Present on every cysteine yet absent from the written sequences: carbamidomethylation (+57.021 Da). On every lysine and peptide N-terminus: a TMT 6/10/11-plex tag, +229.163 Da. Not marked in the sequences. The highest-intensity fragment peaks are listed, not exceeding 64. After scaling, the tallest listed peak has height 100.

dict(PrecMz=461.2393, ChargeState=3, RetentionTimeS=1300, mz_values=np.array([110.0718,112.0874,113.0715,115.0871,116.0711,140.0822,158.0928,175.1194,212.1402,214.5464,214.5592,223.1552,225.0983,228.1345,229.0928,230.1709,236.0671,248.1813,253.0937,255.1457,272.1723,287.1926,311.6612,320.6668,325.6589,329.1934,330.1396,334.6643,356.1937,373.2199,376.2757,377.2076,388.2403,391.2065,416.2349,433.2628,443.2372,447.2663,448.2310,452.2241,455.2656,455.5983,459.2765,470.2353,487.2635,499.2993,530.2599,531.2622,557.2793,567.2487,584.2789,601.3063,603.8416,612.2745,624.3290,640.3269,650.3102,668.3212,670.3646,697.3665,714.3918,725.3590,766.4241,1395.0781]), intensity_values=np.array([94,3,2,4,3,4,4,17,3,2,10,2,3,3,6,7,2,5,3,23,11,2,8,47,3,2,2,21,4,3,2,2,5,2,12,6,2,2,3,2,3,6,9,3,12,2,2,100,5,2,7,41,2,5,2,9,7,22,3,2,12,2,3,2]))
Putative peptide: GEDHINNTPR
Est. probability: 0.99
Alternative assignments: none found
Mass error: +0.9 ppm; Intensity explained: 74%; Cleavages seen: 9 of 9; Precursor neutral mass: 1380.696 Da
Marked peaks: H immonium 110.0718, R-NH3 immonium 112.0874, y1-NH3 158.0928, y1 175.1194, int(DH-CO) 225.0983, int(IN) 228.1345, int(NN) 229.0928, tag ion 230.1709, int(DH) 253.0937, y2-NH3 255.1457, y2 272.1723, b1 287.1926, b4-H2O++ 325.6589, int(NNT) 330.1396, b4++ 334.6643, y3-NH3 356.1937, y3 373.2199, a2 388.2403, b5++ 391.2065, b2 416.2349, b6++ 448.2310, y4-NH3 470.2353, y4 487.2635, b3 531.2622, y5-NH3 584.2789, y5 601.3063, a4 640.3269, b4-H2O 650.3102, b4 668.3212, y6-NH3 697.3665, y6 714.3918

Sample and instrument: For digestion, trypsin was used.